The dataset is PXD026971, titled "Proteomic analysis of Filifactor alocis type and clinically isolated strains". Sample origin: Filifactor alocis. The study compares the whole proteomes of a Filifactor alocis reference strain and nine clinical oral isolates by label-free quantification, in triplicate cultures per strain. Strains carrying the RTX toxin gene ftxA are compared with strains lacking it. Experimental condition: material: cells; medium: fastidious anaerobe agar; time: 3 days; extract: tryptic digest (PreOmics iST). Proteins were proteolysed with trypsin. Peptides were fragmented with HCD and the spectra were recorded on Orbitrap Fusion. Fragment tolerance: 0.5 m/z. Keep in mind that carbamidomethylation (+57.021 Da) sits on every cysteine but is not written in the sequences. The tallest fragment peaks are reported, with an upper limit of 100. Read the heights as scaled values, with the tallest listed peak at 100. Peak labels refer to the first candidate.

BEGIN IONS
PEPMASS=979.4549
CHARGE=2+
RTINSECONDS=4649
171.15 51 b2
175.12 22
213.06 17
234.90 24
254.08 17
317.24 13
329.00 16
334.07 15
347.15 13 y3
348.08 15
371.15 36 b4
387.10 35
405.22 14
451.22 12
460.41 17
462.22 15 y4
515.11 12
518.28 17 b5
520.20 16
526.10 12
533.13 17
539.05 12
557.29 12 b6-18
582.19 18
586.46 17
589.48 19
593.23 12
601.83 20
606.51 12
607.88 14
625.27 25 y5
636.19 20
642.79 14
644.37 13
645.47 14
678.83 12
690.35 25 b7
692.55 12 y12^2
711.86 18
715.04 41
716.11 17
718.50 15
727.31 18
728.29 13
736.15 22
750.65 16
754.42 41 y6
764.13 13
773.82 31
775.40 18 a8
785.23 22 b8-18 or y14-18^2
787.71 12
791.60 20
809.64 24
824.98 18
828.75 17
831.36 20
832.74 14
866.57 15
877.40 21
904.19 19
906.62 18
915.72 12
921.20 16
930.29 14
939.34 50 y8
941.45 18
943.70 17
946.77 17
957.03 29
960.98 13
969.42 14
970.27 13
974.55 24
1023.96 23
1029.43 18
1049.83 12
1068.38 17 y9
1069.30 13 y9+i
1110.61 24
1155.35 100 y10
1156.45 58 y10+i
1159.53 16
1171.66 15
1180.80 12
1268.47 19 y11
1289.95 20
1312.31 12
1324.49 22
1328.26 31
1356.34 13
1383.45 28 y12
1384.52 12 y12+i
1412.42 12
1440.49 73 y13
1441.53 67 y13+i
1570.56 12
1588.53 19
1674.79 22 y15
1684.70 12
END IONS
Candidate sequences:
1. VALSFGDISENAEYDEAK - 0.99
Theoretical neutral mass: 1956.8953 Da
Error: -0.0 ppm
Explained intensity: 36%
Backbone bonds with an ion: 13 of 17
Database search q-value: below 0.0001
Stretches of unproven order: V1-A2, N11-A12, E16-K18